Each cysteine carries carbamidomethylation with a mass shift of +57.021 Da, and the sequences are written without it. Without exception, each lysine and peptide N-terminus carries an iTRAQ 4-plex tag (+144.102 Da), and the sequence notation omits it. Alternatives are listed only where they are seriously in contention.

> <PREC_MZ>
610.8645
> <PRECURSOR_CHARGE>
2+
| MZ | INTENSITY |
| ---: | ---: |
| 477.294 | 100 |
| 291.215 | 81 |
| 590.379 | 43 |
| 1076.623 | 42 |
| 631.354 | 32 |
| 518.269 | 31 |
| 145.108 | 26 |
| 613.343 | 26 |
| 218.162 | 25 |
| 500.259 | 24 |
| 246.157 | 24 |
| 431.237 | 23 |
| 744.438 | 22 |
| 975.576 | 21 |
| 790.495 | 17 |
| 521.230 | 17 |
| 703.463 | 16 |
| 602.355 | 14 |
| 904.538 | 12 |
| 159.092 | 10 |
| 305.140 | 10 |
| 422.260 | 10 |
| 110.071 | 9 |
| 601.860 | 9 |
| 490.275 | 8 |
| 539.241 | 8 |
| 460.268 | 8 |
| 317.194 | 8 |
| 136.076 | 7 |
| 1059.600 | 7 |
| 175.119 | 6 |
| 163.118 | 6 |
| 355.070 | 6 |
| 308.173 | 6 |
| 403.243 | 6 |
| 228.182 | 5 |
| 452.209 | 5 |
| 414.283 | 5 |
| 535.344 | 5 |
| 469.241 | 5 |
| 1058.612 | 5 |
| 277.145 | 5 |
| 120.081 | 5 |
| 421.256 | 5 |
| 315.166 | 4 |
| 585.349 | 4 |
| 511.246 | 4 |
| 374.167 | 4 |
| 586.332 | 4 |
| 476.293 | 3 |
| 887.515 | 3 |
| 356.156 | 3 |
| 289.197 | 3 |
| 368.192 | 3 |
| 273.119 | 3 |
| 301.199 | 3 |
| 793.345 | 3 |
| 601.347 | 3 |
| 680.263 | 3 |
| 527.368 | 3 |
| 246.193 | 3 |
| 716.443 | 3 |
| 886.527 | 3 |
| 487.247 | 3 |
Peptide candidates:
1. TANSLLWK	high, 99%
Modified residues: only the fixed ones
Intensity explained: 73%
From protein: Carboxylesterase 1D (Ces1d, Q8VCT4)
Residues: 375-382
Peaks accounted for: y1 +K at 291.215 | y2 +W at 477.294 | y3 +L at 590.379 | y4 +L at 703.463 | y5 +S at 790.495 | y6 +N at 904.538 | y7 +A at 975.576 | b1 +T at 246.157 | b2 +A at 317.194 | b3 +N at 431.237 | b4 +S at 518.269 | b5 +L at 631.354 | b6 +L at 744.438 | y2-NH3 at 460.268 | y6-H2O at 886.527 | y6-NH3 at 887.515 | b4-H2O at 500.259 | b5-H2O at 613.343 | a1 at 218.162 | a2 at 289.197 | a3 at 403.243 | a4 at 490.275 | a6 at 716.443 | precursor-H2O 2+ at 601.860 | precursor-NH3 2+ at 602.355 | ANS internal at 273.119 | NSL internal at 315.166 | imm(W) at 159.092 | intact tag at 145.108

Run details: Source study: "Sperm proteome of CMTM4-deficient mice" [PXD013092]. Organism of origin: Mus musculus. Sample conditions: material: sperm; itraq mix: Cmtm4 knockout and wild type. The protease used was trypsin. Instrument = Q Exactive.